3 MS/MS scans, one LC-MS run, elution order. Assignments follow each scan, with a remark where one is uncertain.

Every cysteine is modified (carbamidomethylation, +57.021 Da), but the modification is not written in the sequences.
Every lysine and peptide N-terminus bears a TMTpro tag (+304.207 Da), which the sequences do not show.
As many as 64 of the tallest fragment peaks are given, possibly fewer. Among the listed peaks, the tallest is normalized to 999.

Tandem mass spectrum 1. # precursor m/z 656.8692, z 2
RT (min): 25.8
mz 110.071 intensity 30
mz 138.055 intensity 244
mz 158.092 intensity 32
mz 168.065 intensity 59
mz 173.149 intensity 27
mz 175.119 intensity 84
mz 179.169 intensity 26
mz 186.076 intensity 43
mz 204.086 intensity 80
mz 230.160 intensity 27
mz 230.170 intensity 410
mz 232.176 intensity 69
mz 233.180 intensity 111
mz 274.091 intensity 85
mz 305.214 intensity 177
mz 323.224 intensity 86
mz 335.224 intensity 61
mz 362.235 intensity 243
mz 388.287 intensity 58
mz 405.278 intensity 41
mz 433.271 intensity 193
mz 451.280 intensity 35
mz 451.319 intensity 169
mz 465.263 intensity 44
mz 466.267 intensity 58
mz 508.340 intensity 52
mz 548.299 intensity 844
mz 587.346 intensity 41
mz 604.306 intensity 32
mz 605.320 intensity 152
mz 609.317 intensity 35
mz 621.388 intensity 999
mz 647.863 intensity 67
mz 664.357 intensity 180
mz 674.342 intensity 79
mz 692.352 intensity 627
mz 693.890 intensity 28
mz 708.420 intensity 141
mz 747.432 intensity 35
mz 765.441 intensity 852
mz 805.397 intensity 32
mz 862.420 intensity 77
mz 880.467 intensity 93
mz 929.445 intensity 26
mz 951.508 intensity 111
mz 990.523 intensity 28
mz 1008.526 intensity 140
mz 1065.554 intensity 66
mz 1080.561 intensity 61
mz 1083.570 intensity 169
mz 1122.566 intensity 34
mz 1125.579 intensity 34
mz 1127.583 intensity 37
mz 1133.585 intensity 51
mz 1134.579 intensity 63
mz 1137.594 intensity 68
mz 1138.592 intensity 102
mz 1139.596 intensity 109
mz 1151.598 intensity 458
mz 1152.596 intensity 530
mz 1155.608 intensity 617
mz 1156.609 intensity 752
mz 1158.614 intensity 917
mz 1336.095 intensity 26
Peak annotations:
451.319 y1
508.340 y2
708.420 y4
951.508 y6
362.235 b1
605.320 b3
805.397 b5
862.420 b6
647.863 p-H2O^2+
305.214 tag ion
Best candidate: GQDAEGK (0.30)
Precursor neutral mass: 1311.724 Da

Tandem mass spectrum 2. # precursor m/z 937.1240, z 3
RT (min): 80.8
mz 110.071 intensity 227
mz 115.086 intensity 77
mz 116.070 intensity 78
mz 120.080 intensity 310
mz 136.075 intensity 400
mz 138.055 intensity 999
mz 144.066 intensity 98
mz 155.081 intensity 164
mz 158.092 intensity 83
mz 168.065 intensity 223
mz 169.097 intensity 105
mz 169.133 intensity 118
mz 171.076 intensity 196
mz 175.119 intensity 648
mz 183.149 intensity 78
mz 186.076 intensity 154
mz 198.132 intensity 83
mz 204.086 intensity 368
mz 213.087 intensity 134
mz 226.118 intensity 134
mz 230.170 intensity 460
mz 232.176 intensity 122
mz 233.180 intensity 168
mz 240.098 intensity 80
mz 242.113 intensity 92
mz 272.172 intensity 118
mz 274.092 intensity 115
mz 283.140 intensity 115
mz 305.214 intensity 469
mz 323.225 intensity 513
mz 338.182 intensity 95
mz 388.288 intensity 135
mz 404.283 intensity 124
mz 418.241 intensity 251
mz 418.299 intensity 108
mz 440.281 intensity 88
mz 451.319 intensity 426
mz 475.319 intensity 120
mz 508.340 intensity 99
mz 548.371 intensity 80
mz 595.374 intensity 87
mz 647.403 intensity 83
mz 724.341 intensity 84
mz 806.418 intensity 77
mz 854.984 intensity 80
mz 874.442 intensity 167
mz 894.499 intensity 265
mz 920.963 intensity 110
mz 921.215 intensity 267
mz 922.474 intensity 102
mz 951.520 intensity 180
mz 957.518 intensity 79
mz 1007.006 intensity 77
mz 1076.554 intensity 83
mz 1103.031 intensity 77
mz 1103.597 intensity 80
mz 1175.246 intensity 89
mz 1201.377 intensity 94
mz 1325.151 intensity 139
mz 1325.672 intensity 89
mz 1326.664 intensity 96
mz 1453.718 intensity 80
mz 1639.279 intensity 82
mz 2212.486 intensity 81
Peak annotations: no ion series assigned
Best candidate: unknown
Precursor neutral mass: 2808.350 Da

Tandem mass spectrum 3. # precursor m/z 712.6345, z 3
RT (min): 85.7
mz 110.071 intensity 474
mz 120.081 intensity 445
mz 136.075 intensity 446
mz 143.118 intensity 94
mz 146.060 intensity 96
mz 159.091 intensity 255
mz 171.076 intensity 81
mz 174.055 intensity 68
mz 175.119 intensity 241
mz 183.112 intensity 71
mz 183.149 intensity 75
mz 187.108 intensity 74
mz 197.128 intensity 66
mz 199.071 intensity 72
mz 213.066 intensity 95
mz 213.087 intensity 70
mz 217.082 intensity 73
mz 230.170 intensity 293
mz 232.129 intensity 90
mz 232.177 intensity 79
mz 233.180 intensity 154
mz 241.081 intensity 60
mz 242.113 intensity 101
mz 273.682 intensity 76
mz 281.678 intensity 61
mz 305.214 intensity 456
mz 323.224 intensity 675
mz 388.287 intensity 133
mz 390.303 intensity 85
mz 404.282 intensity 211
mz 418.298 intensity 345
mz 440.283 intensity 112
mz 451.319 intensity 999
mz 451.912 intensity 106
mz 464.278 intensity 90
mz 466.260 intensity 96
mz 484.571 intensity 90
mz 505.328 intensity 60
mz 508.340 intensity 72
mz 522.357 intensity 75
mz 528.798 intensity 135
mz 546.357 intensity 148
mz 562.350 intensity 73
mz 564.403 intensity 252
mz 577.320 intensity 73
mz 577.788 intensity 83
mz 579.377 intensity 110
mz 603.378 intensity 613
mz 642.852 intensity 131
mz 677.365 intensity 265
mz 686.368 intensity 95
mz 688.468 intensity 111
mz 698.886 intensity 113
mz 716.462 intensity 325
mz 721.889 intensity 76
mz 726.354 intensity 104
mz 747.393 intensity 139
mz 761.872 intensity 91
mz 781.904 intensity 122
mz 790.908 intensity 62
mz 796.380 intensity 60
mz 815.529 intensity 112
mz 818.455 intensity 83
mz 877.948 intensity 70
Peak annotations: no ion series assigned
Best candidate: no confident match
Precursor neutral mass: 2134.882 Da

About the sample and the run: Sample organism: Homo sapiens. Enzyme used for proteolysis: trypsin. Fragmentation: HCD; instrument: Orbitrap Exploris 480.